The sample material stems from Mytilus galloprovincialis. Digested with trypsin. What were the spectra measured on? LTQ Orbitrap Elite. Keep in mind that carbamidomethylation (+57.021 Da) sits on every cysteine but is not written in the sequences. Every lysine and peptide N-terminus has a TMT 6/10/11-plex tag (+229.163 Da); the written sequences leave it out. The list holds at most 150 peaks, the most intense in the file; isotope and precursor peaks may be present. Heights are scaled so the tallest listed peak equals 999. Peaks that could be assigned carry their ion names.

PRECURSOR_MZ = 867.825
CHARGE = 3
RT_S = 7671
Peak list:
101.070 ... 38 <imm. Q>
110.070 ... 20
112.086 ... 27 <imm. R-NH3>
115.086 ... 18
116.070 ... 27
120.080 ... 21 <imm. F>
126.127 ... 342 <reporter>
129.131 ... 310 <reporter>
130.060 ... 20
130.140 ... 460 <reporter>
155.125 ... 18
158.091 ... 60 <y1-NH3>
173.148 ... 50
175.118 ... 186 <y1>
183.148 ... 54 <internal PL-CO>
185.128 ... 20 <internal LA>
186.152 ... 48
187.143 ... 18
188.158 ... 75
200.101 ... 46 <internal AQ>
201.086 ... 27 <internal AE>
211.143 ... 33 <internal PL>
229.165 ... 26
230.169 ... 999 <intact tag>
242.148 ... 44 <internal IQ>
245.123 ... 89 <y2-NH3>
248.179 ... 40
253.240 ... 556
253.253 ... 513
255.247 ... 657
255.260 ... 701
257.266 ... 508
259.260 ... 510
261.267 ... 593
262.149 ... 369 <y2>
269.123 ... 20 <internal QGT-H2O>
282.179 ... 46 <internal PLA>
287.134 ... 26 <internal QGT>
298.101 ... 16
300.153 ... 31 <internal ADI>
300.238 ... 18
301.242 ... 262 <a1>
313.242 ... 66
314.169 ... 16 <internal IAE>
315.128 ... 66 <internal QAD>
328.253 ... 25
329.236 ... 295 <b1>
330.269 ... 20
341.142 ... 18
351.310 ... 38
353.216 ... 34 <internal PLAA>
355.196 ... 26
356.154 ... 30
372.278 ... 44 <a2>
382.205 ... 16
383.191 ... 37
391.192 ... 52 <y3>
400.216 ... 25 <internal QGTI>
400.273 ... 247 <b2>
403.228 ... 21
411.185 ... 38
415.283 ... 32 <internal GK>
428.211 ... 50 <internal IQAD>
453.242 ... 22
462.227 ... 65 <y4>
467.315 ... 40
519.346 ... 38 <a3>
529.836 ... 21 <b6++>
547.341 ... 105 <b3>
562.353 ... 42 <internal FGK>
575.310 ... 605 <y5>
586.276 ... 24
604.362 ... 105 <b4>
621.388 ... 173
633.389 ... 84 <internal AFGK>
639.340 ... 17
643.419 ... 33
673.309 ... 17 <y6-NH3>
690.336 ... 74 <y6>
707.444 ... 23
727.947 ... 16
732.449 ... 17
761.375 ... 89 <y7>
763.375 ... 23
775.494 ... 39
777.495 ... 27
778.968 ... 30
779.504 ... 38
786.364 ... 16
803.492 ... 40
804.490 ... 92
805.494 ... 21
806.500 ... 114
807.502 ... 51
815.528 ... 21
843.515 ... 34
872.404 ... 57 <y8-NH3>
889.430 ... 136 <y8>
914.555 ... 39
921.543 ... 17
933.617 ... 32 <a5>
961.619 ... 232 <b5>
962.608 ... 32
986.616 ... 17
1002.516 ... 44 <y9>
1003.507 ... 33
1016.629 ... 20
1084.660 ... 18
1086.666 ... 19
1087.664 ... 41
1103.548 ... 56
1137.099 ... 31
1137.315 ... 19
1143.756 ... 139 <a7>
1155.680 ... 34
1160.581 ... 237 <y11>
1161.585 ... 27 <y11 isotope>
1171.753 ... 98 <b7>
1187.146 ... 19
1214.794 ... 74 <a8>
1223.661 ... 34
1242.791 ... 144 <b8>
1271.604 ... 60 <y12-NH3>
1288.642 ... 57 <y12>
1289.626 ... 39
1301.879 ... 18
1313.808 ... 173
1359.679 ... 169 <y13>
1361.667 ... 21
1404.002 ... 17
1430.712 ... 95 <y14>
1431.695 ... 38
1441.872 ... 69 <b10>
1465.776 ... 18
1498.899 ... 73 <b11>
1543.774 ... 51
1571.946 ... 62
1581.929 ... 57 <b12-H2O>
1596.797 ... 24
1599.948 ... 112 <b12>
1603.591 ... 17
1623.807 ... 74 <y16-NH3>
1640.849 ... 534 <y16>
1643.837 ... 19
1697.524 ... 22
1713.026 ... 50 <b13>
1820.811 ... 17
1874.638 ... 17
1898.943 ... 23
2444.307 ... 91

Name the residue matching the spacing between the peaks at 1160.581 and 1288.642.
The gap comes to 128.061. The residue that fits is glutamine (Q), residue mass 128.059.

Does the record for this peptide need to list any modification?
Negative.

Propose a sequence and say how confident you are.
* VAFGKPLAAQGTIQADIAESR (prob. 99%)

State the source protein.
Acyl-CoA dehydrogenase family member 10 (MGAL_10B045120, A0A8B6H501), residues 316 to 336.

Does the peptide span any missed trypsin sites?
Count: 0.

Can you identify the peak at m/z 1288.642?
m/z 1288.642 is y12: the last 12 residues (QGTIQADIAESR), charge 1+.

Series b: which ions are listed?
b1, b2, b3, b4, b5, b6, b7, b8, b10, b11, b12 and b13.